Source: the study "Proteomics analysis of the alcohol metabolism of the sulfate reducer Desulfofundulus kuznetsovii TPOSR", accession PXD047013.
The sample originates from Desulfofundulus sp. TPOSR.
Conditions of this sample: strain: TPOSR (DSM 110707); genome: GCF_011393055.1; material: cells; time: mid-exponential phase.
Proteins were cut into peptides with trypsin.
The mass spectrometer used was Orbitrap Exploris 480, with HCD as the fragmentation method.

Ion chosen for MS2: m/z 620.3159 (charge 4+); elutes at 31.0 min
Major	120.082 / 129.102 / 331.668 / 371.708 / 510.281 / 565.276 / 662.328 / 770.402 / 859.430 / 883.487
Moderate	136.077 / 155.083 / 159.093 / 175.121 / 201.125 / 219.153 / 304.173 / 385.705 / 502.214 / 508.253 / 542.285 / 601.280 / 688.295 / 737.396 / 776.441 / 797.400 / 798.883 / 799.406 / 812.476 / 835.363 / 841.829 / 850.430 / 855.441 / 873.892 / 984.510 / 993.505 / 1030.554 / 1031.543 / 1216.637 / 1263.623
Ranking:
1. APRANPYIFWKEEDVPGGFER (confidence 99%)
PTMs: none | Precursor mass error: +8.7 ppm | Explained intensity: 71% | Bonds covered: 12 of 20 | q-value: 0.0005 | Source protein: Dissimilatory sulfite reductase alpha subunit (SAMN02745219_00872, A0A1M6D9M2) | Residues: 440-460 | Order taken from the database: A1-N5, K11-E12, E13-D14, G18-E20
Peak annotations: 120.082: F immonium | 136.077: Y immonium | 155.083: int. PG | 159.093: W immonium | 175.121: y1 | 304.173: b6^2+ | 331.668: y6^2+ | 385.705: b7^2+ | 508.253: y4 | 510.281: b5 | 565.276: y5 | 662.328: y6 | 737.396: b12^2+ | 770.402: b7 | 850.430: b14-H2O^2+ | 859.430: b14^2+ | 883.487: b8 | 1030.554: b9 | 1216.637: b10